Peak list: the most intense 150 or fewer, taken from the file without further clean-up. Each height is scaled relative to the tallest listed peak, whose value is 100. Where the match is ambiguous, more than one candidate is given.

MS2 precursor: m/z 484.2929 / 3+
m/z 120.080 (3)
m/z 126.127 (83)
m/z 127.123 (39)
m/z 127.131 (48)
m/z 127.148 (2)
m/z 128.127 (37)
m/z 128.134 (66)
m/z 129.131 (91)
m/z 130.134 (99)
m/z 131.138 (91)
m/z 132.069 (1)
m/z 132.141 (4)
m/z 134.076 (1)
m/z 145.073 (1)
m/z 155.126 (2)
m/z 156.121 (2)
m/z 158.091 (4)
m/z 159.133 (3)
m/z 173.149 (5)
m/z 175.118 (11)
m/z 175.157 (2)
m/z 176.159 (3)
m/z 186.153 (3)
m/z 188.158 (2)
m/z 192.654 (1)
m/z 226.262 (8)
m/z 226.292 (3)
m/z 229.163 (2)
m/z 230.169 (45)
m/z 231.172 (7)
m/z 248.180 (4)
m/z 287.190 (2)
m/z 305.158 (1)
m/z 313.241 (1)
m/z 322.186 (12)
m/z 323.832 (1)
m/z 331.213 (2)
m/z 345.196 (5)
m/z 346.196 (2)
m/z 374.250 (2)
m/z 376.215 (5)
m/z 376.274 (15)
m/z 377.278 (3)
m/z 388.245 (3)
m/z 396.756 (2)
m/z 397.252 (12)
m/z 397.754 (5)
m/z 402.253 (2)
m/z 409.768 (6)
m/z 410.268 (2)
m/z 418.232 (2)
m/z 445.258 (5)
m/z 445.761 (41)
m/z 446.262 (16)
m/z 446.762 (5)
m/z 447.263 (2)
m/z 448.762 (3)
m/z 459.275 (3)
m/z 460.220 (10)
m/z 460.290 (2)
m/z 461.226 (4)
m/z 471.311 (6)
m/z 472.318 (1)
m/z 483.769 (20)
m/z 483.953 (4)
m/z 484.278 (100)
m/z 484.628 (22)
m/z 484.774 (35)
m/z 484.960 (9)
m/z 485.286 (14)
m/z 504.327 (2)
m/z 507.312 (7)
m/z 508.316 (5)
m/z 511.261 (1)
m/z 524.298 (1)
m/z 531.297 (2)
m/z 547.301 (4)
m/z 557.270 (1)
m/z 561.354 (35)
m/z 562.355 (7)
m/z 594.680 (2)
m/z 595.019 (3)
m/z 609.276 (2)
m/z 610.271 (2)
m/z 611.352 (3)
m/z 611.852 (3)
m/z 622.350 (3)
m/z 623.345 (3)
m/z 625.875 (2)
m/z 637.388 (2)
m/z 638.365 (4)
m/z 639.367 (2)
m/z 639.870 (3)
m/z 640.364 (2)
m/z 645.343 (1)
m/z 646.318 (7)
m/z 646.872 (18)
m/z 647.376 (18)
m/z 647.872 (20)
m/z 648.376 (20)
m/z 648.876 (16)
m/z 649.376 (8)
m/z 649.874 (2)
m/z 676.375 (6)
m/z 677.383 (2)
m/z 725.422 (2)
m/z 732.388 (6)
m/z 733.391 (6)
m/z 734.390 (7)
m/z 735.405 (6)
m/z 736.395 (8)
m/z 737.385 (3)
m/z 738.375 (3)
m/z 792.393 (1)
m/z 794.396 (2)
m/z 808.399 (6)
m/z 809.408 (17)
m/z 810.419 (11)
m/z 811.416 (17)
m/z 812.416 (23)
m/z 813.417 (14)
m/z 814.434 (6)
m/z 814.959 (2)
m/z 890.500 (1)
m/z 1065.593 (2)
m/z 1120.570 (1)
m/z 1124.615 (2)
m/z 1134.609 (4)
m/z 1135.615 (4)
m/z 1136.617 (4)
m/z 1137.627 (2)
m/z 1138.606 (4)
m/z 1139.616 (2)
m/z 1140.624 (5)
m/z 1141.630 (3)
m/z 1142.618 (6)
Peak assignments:
tag reporter: 126.127
tag reporter: 127.123
tag reporter: 127.131
tag reporter: 128.127
tag reporter: 128.134
tag reporter: 129.131
tag reporter: 130.134
tag reporter: 131.138
tag reporter isotope: 132.141
intact tag: 230.169
intact tag isotope: 231.172
b1: 287.190
y1: 376.274
y1 isotope: 377.278
b3++: 388.245
b2: 418.232
b4++: 445.761
b4++ isotope: 446.262
b4++ 2nd isotope: 446.762
b4++ 3rd isotope: 447.263
y2: 504.327
y3: 561.354
y3 isotope: 562.355
y4: 676.375
y4 isotope: 677.383
b4: 890.500
Best match: (+229.16)-GMK(+229.16)DGQK(+229.16) - high
Modifications: a TMT 6/10/11-plex tag on the N-terminus, a TMT 6/10/11-plex tag on K3 and a TMT 6/10/11-plex tag on K7
Elemental formula: C54[13C]12H114N13[15N]3O17S
Monoisotopic mass: 1449.8582 Da
Mass error: -0.9 ppm
Intensity explained: 52%
Cleavages seen: 6 of 6
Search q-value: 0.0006

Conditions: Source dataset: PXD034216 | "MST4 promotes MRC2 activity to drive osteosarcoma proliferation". Sampled organism(s): Homo sapiens. Recorded for this sample: strain: SaOS-2; material: osteosarcoma cells; tmt mix: MST4 overexpression and empty vector control, three replicates each. Digestion enzyme: trypsin. Fragmentation by HCD; spectra measured on Orbitrap Fusion.